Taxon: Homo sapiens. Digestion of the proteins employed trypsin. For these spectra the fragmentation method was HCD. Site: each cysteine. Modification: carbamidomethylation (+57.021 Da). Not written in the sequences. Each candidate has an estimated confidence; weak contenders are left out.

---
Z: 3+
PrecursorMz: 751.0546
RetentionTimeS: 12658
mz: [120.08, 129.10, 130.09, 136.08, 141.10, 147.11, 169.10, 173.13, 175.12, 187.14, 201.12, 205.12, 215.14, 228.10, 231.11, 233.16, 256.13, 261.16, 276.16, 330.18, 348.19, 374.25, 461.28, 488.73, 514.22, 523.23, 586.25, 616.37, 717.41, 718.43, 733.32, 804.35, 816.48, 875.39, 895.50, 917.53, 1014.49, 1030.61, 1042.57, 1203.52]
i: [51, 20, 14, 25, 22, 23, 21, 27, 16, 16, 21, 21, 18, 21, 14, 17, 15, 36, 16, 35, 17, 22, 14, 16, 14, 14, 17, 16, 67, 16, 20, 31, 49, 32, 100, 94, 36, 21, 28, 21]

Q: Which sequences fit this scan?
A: APSAGSDFAATSGTLTVTNLLEK - very strong

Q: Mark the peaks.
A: 917.53 = y8, 717.41 = y6, 120.08 = imm(F), 816.48 = y7, 875.39 = b10, 804.35 = b9, 173.13 = TV-CO internal, 147.11 = y1, 141.10 = a2, 169.10 = b2, 1203.52 = b14-H2O, 1030.61 = y9, 201.12 = TV internal, 733.32 = b8, 129.10 = y1-H2O, 215.14 = TL internal, 586.25 = b7, 276.16 = y2, 616.37 = y5, 187.14 = TL-CO internal, 256.13 = b3, 130.09 = y1-NH3

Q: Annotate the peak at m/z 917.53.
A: m/z 917.53: y8, the last 8 residues (TVTNLLEK), charge 1+.

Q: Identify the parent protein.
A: ATPase family gene 2 protein homolog A (AFG2A, Q8NB90), residues 32 to 54.